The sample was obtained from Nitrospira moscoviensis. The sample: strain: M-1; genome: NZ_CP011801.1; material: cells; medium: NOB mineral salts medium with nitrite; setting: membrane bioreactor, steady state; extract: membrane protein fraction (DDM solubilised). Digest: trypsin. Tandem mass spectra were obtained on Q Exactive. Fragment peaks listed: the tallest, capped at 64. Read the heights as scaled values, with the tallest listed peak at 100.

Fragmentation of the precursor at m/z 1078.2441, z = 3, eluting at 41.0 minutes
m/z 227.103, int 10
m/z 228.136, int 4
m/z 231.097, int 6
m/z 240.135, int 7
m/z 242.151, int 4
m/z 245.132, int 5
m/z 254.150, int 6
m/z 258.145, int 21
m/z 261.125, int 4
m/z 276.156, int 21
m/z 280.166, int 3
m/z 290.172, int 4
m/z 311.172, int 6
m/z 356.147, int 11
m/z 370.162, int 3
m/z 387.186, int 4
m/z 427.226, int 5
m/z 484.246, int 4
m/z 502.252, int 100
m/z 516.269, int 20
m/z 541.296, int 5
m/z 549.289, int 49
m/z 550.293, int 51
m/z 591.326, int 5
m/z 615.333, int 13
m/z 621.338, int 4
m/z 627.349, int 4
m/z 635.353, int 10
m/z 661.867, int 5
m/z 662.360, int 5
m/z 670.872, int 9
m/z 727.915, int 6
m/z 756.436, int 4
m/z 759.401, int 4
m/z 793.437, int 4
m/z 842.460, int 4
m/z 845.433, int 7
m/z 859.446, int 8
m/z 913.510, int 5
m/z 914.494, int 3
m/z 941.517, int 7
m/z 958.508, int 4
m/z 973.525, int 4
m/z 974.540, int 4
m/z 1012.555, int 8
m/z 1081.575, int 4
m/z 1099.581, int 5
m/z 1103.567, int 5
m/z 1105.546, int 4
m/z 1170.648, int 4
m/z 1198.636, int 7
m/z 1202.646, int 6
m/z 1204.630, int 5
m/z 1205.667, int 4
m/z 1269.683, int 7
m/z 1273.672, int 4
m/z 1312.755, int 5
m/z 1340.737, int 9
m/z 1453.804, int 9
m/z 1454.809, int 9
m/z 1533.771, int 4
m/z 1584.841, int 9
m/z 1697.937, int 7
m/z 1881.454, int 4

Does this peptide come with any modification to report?
Yes, it carries oxidation on M22.

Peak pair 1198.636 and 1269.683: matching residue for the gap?
A gap of 71.047 fits alanine (A), residue mass 71.037.

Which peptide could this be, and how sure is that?
#1 VSRTALQNAASVAALMLTTEVM[+15.9949]ITEIPEEK (prob. 90%)

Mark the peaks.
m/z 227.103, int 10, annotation internal PE
m/z 228.136, int 4, annotation ?
m/z 231.097, int 6, annotation internal TE
m/z 240.135, int 7, annotation ?
m/z 242.151, int 4, annotation internal LQ
m/z 245.132, int 5, annotation internal LM
m/z 254.150, int 6, annotation ?
m/z 258.145, int 21, annotation b5++
m/z 261.125, int 4, annotation internal M[+15.9949]I
m/z 276.156, int 21, annotation y2
m/z 280.166, int 3, annotation ?
m/z 290.172, int 4, annotation ?
m/z 311.172, int 6, annotation ?
m/z 356.147, int 11, annotation internal PEE
m/z 370.162, int 3, annotation ?
m/z 387.186, int 4, annotation y3-H2O
m/z 427.226, int 5, annotation b4-NH3
m/z 484.246, int 4, annotation y4-H2O
m/z 502.252, int 100, annotation y4
m/z 516.269, int 20, annotation ?
m/z 541.296, int 5, annotation b11-H2O++
m/z 549.289, int 49, annotation ?
m/z 550.293, int 51, annotation b11++
m/z 591.326, int 5, annotation b12-NH3++
m/z 615.333, int 13, annotation y5
m/z 621.338, int 4, annotation ?
m/z 627.349, int 4, annotation ?
m/z 635.353, int 10, annotation b13++
m/z 661.867, int 5, annotation b14-H2O++
m/z 662.360, int 5, annotation b14-NH3++
m/z 670.872, int 9, annotation b14++
m/z 727.915, int 6, annotation ?
m/z 756.436, int 4, annotation b7
m/z 759.401, int 4, annotation ?
m/z 793.437, int 4, annotation ?
m/z 842.460, int 4, annotation ?
m/z 845.433, int 7, annotation y7
m/z 859.446, int 8, annotation ?
m/z 913.510, int 5, annotation ?
m/z 914.494, int 3, annotation ?
m/z 941.517, int 7, annotation b9
m/z 958.508, int 4, annotation y8
m/z 973.525, int 4, annotation ?
m/z 974.540, int 4, annotation ?
m/z 1012.555, int 8, annotation b10
m/z 1081.575, int 4, annotation b11-H2O
m/z 1099.581, int 5, annotation b11
m/z 1103.567, int 5, annotation ?
m/z 1105.546, int 4, annotation y9
m/z 1170.648, int 4, annotation ?
m/z 1198.636, int 7, annotation b12
m/z 1202.646, int 6, annotation ?
m/z 1204.630, int 5, annotation y10
m/z 1205.667, int 4, annotation ?
m/z 1269.683, int 7, annotation b13
m/z 1273.672, int 4, annotation ?
m/z 1312.755, int 5, annotation ?
m/z 1340.737, int 9, annotation b14
m/z 1453.804, int 9, annotation b15
m/z 1454.809, int 9, annotation b15 isotope
m/z 1533.771, int 4, annotation ?
m/z 1584.841, int 9, annotation b16
m/z 1697.937, int 7, annotation b17
m/z 1881.454, int 4, annotation ?